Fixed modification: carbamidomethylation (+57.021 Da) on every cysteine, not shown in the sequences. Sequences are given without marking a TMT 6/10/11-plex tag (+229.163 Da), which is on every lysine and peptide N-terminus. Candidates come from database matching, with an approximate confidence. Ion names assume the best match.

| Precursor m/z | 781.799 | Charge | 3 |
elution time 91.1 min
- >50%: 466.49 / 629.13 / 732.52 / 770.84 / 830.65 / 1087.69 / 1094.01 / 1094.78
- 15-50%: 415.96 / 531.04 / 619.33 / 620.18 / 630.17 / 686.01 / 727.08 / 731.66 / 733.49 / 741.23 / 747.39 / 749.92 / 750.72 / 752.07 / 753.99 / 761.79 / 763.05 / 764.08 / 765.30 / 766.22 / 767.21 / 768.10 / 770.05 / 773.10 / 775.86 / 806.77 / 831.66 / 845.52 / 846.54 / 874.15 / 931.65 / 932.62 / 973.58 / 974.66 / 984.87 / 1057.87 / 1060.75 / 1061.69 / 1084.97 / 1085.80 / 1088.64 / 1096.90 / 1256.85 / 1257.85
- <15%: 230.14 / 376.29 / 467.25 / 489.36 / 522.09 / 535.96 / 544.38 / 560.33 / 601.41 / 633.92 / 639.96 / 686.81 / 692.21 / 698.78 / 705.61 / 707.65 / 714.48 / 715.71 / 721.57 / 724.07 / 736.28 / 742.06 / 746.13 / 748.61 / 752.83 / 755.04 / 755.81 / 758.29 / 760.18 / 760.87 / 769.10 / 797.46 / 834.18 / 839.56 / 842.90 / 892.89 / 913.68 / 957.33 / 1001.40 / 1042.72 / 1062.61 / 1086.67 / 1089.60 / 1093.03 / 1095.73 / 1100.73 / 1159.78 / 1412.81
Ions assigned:
376.29 y1 +K
830.65 y3 +PK
415.96 y3²⁺
931.65 y4 +T
466.49 y4²⁺
1060.75 y5 +E
531.04 y5²⁺
1159.78 y6 +V
1256.85 y7 +P
629.13 y7²⁺
686.01 y8²⁺ +N
749.92 y9²⁺ +Q
806.77 y10²⁺ +I
957.33 y13²⁺ +STI
619.33 b4
732.52 b5 +I
845.52 b6 +I
973.58 b7 +Q
1087.69 b8 +N
544.38 b8²⁺
1412.81 b11 +PVE
984.87 b14²⁺ +TPK
1042.72 y5-H2O
601.41 b4-H2O
714.48 b5-H2O
913.68 y12²⁺ or y4-H2O
775.86 parent-H2O³⁺
831.66 y3 M+1
846.54 b6 M+1
932.62 y4 M+1
974.66 b7 M+1
1061.69 y5 M+1
1088.64 b8 M+1
1257.85 y7 M+1
Rank 1: NSSTIIQNPVETPKK, probability 0.99
Modified residues: only the fixed ones; Share of listed intensity explained: 45%; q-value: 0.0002; Protein: Coilin (COIL, P38432); Protein positions: 445-459; Organism: Homo sapiens; Measured neutral mass: 2342.375 Da

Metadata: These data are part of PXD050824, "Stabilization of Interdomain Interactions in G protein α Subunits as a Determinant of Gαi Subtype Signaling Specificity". In terms of species, the sample is from Homo sapiens. Peptides were generated by digestion with trypsin. Instrument used: Orbitrap Fusion. Fragmentation used: CID. Expect fragment mass errors of up to 0.5 m/z.